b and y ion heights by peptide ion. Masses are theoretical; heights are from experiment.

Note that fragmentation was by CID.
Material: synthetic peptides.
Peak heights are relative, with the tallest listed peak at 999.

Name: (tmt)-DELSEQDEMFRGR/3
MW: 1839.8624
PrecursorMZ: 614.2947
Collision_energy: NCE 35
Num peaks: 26
175.119 22 y1
232.140 141 y2
268.159 33 y4^2
333.679 380 y5^2
345.197 195 b1
398.200 999 y6^2
455.714 76 y7^2
474.240 293 b2
519.743 467 y8^2
535.310 43 y4
584.264 98 y9^2
587.324 467 b3
627.780 65 y10^2
666.350 54 y5
674.356 304 b4
684.322 391 y11^2
748.844 402 y12^2
795.393 65 y6
803.398 445 b5
805.372 326 b11^2
833.883 152 b12^2
910.420 11 y7
931.457 98 b6
1046.484 532 b7
1175.526 109 b8
1306.567 11 b9

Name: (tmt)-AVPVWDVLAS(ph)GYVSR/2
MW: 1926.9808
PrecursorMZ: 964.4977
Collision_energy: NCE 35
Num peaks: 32
301.207 70 b1
361.219 30 y3
400.276 240 b2
410.173 20 y7^2
466.716 10 y8^2
497.328 30 b3
516.250 30 y9^2
524.283 20 y4
581.304 130 y5
596.397 60 b4
666.803 50 y11^2
716.337 110 y12^2
748.303 100 y6
764.863 70 y13^2
782.476 90 b5
814.398 110 y14^2
819.340 100 y7
897.503 420 b6
932.424 999 y8
996.572 90 b7
1031.492 110 y9
1109.656 120 b8
1146.519 80 y10
1180.693 60 b9
1332.598 50 y11
1404.713 20 b11
1431.667 230 y12
1528.720 90 y13
1567.776 30 b12
1627.788 20 y14
1666.844 10 b13
1753.876 30 b14

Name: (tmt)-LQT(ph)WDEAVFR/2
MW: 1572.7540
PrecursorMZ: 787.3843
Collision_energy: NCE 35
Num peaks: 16
322.187 50 y2
343.254 130 b1
421.256 40 y3
471.313 150 b2
492.293 310 y4
621.336 879 y5
652.327 100 b3
736.362 180 y6
838.406 40 b4
922.442 999 y7
953.433 380 b5
1082.476 140 b6
1103.456 70 y8
1153.513 60 b7
1252.581 90 b8
1399.650 60 b9

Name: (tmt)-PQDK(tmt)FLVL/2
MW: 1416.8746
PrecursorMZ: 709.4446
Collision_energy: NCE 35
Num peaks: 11
455.282 40 b2
464.287 100 b4^2
537.821 320 b5^2
570.308 669 b3
594.363 929 b6^2
643.897 999 b7^2
848.581 500 y5
963.608 40 y6
1074.635 30 b5
1091.666 10 y7
1187.719 20 b6

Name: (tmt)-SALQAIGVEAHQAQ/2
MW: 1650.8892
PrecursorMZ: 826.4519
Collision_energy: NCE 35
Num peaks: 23
317.202 10 b1
346.172 10 y3
388.239 30 b2
483.231 60 y4
501.323 40 b3
554.268 50 y5
629.382 90 b4
653.869 170 b11^2
683.311 60 y6
700.419 150 b5
717.899 999 b12^2
753.417 809 b13^2
782.379 30 y7
813.503 170 b6
839.401 80 y8
870.525 90 b7
952.485 40 y9
969.593 150 b8
1023.522 40 y10
1098.636 220 b9
1151.580 10 y11
1169.673 230 b10
1306.732 70 b11

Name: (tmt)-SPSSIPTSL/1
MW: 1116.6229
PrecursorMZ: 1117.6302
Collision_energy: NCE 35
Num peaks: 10
317.202 20 b1
417.234 70 y4
501.287 60 b3
530.318 10 y5
588.319 450 b4
701.403 999 b5
798.456 20 b6
801.435 170 y8
899.504 80 b7
986.536 170 b8

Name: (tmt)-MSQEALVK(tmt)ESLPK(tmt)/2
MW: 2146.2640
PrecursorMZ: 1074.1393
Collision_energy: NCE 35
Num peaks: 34
361.211 50 b1
376.276 190 y1
448.243 30 b2
473.328 999 y2
576.301 60 b3
580.376 40 y6^2
586.413 100 y3
629.910 60 y7^2
673.445 290 y4
686.452 30 y8^2
705.344 250 b4
721.971 60 y9^2
737.921 160 b9^2
776.381 350 b5
781.437 170 b10^2
786.492 40 y10^2
802.487 200 y5
837.979 330 b11^2
850.522 20 y11^2
886.505 90 b12^2
889.465 420 b6
894.038 160 y12^2
988.534 410 b7
1159.745 410 y6
1258.813 240 y7
1345.791 230 b8
1371.898 180 y8
1442.935 200 y9
1474.834 330 b9
1561.866 210 b10
1571.977 50 y10
1674.950 689 b11
1772.003 40 b12
1787.068 80 y12

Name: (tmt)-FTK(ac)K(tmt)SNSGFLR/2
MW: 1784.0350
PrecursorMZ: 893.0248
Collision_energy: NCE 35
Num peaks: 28
377.239 230 b1
390.704 40 y7^2
435.271 40 y3
478.286 70 b2
492.293 180 y4
546.845 150 b5^2
569.333 60 y8^2
579.325 270 y5
603.866 270 b6^2
647.382 160 b7^2
648.392 150 b3
654.385 150 y9^2
675.893 400 b8^2
693.368 160 y6
704.909 450 y10^2
749.427 849 b9^2
780.400 470 y7
805.969 999 b10^2
1005.650 340 b4
1092.682 190 b5
1137.658 410 y8
1206.725 290 b6
1293.757 110 b7
1307.763 210 y9
1350.778 60 b8
1408.811 619 y10
1497.847 200 b9
1610.931 659 b10

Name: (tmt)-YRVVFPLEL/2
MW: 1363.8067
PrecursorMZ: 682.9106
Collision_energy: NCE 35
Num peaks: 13
374.229 20 y3
447.774 90 b5^2
471.281 70 y4
496.300 230 b6^2
549.335 20 b2
552.842 190 b7^2
617.363 999 b8^2
648.403 20 b3
747.471 70 b4
894.540 210 b5
972.588 10 y8
1104.677 90 b7
1233.719 20 b8

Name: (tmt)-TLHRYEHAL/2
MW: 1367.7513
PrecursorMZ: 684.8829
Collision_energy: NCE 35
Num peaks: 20
235.124 10 y4^2
331.218 70 b1
340.198 90 y3
369.235 50 b4^2
394.706 20 y6^2
444.302 100 b2
450.766 40 b5^2
469.241 20 y4
515.288 400 b6^2
519.778 80 y8^2
581.361 70 b3
583.817 999 b7^2
619.336 699 b8^2
632.304 100 y5
737.462 80 b4
788.405 110 y6
900.525 30 b5
925.464 140 y7
1029.568 160 b6
1038.548 170 y8

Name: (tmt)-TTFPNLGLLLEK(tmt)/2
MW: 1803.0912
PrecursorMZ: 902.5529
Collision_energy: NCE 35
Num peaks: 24
331.218 90 b1
376.276 230 y1
432.266 210 b2
505.318 180 y2
507.842 10 y7^2
579.334 410 b3
613.390 30 y9^2
618.402 260 y3
676.387 10 b4
686.924 10 y10^2
731.486 240 y4
790.430 180 b5
844.570 80 y5
903.514 30 b6
960.535 120 b7
1014.676 110 y7
1073.619 170 b8
1128.719 60 y8
1186.703 170 b9
1225.772 999 y9
1299.787 110 b10
1372.840 140 y10
1428.830 160 b11
1473.888 120 y11

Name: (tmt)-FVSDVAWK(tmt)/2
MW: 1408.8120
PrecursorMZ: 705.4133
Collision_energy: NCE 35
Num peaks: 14
376.276 300 y1
377.239 320 b1
476.307 200 b2
562.355 340 y2
563.339 140 b3
633.392 380 y3
678.366 999 b4
732.461 669 y4
777.434 230 b5
847.488 120 y5
848.472 340 b6
934.520 360 y6
1033.588 280 y7
1034.551 230 b7

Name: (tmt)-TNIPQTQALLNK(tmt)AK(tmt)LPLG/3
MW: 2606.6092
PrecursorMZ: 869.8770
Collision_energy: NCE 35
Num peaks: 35
286.176 26 y3
331.218 52 b1
399.260 13 y4
445.261 221 b2
558.345 389 b3
592.910 39 y7^2
649.932 78 y8^2
655.398 65 b4
706.474 104 y9^2
756.518 169 y5
763.016 117 y10^2
783.456 143 b5
798.534 65 y11^2
827.555 246 y6
884.504 117 b6
891.038 221 b12^2
913.087 65 y13^2
926.556 156 b13^2
977.117 26 y14^2
1012.562 52 b7
1025.643 999 y15^2
1082.185 130 y16^2
1083.600 259 b8
1105.185 195 b14^2
1139.207 130 y17^2
1161.727 91 b15^2
1184.813 65 y7
1196.684 65 b9
1266.796 13 b17^2
1298.856 117 y8
1309.768 52 b10
1411.940 104 y9
1423.811 26 b11
1525.024 26 y10
1596.061 13 y11